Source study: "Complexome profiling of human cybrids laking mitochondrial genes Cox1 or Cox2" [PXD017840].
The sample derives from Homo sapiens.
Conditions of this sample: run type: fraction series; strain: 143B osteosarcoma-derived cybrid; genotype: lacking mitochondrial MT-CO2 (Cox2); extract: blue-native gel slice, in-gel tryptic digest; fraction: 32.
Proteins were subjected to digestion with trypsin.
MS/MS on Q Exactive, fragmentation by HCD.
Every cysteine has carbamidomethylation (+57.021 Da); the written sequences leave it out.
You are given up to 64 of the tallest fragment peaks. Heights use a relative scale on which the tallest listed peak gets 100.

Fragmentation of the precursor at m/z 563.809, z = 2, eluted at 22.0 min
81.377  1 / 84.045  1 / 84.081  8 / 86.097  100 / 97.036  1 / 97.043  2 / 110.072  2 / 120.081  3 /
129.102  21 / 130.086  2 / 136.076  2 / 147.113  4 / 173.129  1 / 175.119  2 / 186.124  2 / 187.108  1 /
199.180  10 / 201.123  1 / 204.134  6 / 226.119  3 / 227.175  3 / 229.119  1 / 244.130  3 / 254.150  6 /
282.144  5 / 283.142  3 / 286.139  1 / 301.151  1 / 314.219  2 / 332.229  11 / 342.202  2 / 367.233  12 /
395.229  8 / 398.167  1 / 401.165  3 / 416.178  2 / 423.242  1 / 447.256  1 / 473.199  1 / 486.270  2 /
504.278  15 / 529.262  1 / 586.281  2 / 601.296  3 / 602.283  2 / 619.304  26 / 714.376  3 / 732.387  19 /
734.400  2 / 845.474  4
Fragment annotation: y1 +K (147.113); y2 +G (204.134); y3 +K (332.229); y4 +D (447.256); y5 +G (504.278); y6 +D (619.304); y7 +L (732.387); y8 +L (845.474); y8++ (423.242); b3 +[Gln->pyro-Glu]-QGI (282.144); b4 +L (395.229); y1-H2O (129.102); y1-NH3 (130.086); y2-H2O (186.124); y2-NH3 (187.108); y3-H2O (314.219); y5-H2O (486.270); y5-NH3++ (244.130); y6-H2O (601.296); y6-NH3 (602.283); y6-H2O++ (301.151); y7-H2O (714.376); a1 (84.045); a3 (254.150); a4 (367.233); int. IL-CO (199.180); int. LD-CO (201.123); int. IL (227.175); int. LD (229.119); int. LDG (286.139); int. LLD (342.202); int. LDGD (401.165); int. DGDK (416.178); imm. K-NH3 (84.081); imm. L/I (86.097)
Peptide call: [Gln->pyro-Glu]-QGILLDGDKGK, 0.99
PTMs: cyclisation to pyroglutamate on the N-terminus; Monoisotopic mass: 1125.6030 Da; Explained intensity: 91%; Bonds covered: 8 of 10; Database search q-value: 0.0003; From protein: 4-hydroxyphenylpyruvate dioxygenase-like protein (HPDL, Q96IR7); Position in protein: 310-320; Observed mass: 1125.603 Da; Residues whose order the peaks leave open: Q1-I3